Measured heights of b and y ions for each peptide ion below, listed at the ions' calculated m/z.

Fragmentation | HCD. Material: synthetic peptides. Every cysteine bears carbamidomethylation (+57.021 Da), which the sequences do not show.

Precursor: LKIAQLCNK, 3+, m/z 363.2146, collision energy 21
147.113 11 y1
211.097 3 y3^2
242.186 16 b2
261.156 22 y2
267.639 14 y4^2
277.687 14 b5^2
334.229 2 b6^2
355.270 12 b3
421.186 97 y3
423.729 3 y7^2
426.307 3 b4
487.776 100 y8^2
534.270 88 y4
554.366 23 b5
662.329 8 y5
733.366 12 y6
846.450 3 y7

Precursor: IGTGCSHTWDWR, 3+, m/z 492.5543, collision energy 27
171.113 12 b2
175.119 4 y1
361.198 63 y2
476.225 4 y3
494.225 2 y7^2
574.241 7 y8^2
602.751 19 y9^2
653.275 29 y10^2
662.305 6 y4
681.786 100 y11^2
763.352 8 y5
900.411 5 y6
987.443 6 y7

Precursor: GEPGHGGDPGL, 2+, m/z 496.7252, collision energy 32
132.102 49 y1
187.071 48 b2
189.123 15 y2
286.176 100 y3
341.146 4 b4
401.203 4 y4
402.667 6 b9^2
403.693 55 y9^2
431.178 9 b10^2
478.204 12 b5
535.226 4 b6
592.247 3 b7
652.305 8 y7
707.274 58 b8
709.326 5 y8
804.327 5 b9
806.379 87 y9
861.349 45 b10

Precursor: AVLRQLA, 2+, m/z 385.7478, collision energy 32
171.113 14 b2
203.139 2 y2
331.198 1 y3
440.298 12 b4
487.299 15 y4
568.357 15 b5
600.383 100 y5
681.441 2 b6
699.451 9 y6

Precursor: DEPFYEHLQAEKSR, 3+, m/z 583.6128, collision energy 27
245.077 29 b2
416.238 3 y7^2
484.767 8 y8^2
549.289 8 y9^2
590.326 5 y5
630.820 32 y10^2
704.354 26 y11^2
718.384 5 y6
752.881 100 y12^2

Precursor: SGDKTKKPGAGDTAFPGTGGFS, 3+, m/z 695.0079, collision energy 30
106.050 3 y1
253.118 28 y2
260.088 1 b3
310.140 2 y3
367.161 4 y4
388.183 6 b4
468.209 2 y5
525.230 2 y6
571.794 3 b12^2
617.325 4 b6
622.283 35 y7
657.836 22 b14^2
731.370 100 b15^2
745.420 4 b7
769.352 2 y8
779.897 3 b16^2
808.407 11 b17^2
858.931 10 b18^2
887.442 8 b19^2
915.953 59 b20^2
989.487 2 b21^2
1461.733 4 b15